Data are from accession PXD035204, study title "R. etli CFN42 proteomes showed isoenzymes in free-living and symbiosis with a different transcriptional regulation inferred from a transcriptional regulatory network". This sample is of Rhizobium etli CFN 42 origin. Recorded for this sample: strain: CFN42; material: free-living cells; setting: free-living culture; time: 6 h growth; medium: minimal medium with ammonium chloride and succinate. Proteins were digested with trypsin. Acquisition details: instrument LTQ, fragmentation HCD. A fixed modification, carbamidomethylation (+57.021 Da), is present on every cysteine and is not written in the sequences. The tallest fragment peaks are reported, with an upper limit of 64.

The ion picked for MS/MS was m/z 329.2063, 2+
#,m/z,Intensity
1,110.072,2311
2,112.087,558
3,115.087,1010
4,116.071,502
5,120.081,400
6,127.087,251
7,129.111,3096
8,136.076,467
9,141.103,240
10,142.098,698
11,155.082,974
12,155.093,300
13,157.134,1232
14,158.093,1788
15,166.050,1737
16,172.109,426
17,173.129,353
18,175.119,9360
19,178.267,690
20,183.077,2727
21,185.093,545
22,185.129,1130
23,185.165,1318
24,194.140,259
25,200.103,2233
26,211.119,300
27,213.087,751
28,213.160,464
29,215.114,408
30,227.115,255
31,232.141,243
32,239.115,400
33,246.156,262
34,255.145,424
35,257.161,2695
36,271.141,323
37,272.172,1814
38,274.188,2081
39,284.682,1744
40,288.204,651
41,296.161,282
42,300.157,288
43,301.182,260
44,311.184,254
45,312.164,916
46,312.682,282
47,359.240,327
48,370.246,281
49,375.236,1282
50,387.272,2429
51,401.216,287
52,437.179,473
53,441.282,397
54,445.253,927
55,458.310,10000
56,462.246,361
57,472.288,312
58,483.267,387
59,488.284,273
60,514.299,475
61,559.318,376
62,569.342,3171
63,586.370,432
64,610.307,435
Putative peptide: AGAAVIR, 95%
Chemical formula: C28H52N10O8; Monoisotopic mass: 656.3970 Da; Precursor error: +1.7 ppm; Explained intensity: 47%; Bonds covered: 5 of 6
Fragment annotation:
458.310	y4
175.119	y1
569.342	y6-NH3
387.272	y3
200.103	b3
158.093	y1-NH3
185.165	internal VI-CO
288.204	y2
112.087	imm R-NH3
213.160	internal VI
586.370	y6
172.109	a3
441.282	y4-NH3
271.141	b4
370.246	y3-NH3